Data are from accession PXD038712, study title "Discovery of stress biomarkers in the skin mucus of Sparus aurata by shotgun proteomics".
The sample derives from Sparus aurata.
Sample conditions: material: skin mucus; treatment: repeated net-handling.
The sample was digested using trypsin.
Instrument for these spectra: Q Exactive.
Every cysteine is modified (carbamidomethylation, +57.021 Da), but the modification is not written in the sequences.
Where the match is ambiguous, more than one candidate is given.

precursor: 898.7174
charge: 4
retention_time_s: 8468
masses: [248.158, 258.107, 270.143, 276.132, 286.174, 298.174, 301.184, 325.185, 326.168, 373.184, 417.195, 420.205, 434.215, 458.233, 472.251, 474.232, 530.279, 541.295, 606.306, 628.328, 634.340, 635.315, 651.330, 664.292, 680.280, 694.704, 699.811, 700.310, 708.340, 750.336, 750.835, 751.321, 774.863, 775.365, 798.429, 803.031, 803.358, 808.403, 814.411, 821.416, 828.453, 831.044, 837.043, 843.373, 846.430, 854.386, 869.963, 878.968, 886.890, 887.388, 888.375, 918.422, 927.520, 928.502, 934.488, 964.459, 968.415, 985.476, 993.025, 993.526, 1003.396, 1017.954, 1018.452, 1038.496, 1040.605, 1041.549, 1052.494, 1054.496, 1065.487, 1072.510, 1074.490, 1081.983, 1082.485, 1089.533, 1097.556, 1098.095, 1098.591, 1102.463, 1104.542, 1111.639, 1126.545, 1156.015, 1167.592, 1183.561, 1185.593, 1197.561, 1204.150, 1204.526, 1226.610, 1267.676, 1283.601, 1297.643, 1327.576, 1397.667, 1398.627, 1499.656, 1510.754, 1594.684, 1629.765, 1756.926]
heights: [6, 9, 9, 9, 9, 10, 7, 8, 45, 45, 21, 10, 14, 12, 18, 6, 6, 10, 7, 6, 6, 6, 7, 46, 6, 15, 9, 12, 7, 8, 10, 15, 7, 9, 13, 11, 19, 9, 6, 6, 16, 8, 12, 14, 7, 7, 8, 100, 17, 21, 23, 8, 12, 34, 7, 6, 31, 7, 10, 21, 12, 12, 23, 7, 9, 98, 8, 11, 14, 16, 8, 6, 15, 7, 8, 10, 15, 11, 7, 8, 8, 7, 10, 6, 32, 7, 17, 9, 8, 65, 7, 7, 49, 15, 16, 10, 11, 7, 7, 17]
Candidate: SLLDESKPDSIPDLPEVPTSILRPSGELSVTGDK
Certainty: 0.90
Modifications: none
Elemental formula: C156H259N39O57
Theoretical neutral mass: 3590.8567 Da
Cleavages seen: 11 of 33
Species: Sparus aurata
Measured neutral mass: 3590.840 Da
Fragment matches: internal SIP = 298.174, internal IPD = 326.168, y4 = 420.205, y6 = 606.306, internal PDLPEV = 651.330, y20^3+ = 694.704, y17-H2O^2+ = 869.963, y17^2+ = 878.968, y18^2+ = 928.502, b9 = 985.476, y19^2+ = 993.025, y19^2+ 13C = 993.526, y20^2+ = 1041.549, b10-H2O = 1054.496, b10 = 1072.510, y11 = 1089.533, y21^2+ = 1098.095, y21^2+ 13C = 1098.591, b11 = 1185.593, b13 = 1397.667, b14 = 1510.754, y17 = 1756.926
Probable co-eluting peptide: IATPFQVYSWTAPQVDHAMDCVR (3+), giving b3 = 286.174, y3 = 434.215, y5 = 680.280, y6 = 751.321, y7 = 888.375, y8 = 1003.396, y9 = 1102.463, y11 = 1327.576, y13 = 1499.656